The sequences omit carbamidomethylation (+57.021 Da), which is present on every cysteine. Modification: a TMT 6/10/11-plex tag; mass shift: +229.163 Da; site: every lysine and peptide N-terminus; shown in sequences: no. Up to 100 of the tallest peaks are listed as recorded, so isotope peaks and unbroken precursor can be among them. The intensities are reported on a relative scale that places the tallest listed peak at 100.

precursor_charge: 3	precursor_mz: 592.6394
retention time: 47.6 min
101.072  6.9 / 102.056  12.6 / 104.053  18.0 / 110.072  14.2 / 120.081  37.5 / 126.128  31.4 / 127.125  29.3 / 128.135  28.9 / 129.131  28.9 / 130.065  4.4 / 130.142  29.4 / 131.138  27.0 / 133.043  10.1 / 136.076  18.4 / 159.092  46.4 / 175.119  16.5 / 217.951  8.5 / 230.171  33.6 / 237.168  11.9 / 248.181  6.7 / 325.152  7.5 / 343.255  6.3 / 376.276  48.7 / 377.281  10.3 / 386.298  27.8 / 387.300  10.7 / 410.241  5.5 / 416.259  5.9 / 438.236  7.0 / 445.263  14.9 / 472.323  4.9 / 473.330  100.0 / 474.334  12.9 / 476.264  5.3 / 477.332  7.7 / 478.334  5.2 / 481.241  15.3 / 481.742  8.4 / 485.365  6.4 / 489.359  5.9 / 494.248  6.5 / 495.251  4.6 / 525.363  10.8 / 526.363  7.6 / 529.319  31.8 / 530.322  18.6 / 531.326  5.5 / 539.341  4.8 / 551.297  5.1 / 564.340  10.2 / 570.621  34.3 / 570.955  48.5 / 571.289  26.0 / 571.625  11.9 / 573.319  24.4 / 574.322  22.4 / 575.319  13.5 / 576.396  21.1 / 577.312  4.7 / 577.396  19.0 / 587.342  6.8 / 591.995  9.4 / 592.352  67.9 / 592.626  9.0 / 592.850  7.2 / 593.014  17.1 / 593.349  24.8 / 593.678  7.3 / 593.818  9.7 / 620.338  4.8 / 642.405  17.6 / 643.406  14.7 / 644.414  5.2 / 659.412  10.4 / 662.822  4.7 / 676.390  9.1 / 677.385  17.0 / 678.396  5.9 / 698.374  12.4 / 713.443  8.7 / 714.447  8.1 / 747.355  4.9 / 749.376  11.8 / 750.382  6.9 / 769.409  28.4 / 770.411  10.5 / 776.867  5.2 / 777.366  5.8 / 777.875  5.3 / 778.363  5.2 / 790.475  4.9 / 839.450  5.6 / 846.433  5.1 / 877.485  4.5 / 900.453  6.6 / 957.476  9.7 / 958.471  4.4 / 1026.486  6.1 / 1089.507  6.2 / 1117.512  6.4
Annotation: 376.276 [y1 +K], 473.330 [y2 +P], 237.168 [y2++], 659.412 [y3 +W], 551.297 [b3 +AYS], 698.374 [b4 +F], 769.409 [b5 +A], 900.453 [b6 +M], 957.476 [b7 +G], 1117.512 [b8 +C], 1089.507 [a8], 104.053 [M immonium], 120.081 [F immonium], 133.043 [C(cam) immonium], 136.076 [Y immonium], 159.092 [W immonium], 230.171 [intact tag], 126.128 [reporter], 127.125 [reporter], 128.135 [reporter], 129.131 [reporter], 130.142 [reporter], 131.138 [reporter], 377.281 [y1 M+1], 474.334 [y2 M+1], 770.411 [b5 M+1], 958.471 [b7 M+1]
ID: AYSFAMGCWPK
Match confidence: near certain, 99%
PTMs: only the fixed ones; Formula: C77[13C]8H124N16[15N]2O19S2; Monoisotopic mass: 1774.8941 Da; Error: +1.3 ppm; Backbone bonds with an ion: 8 of 10; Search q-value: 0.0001

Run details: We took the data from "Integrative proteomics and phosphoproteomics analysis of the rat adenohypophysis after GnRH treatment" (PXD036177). The sample was taken from Rattus norvegicus. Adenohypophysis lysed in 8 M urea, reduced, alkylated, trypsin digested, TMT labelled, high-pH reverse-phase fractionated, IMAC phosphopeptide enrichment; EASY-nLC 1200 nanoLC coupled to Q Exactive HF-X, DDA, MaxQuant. The protein sample was treated with trypsin for digestion. The fragments were produced by HCD.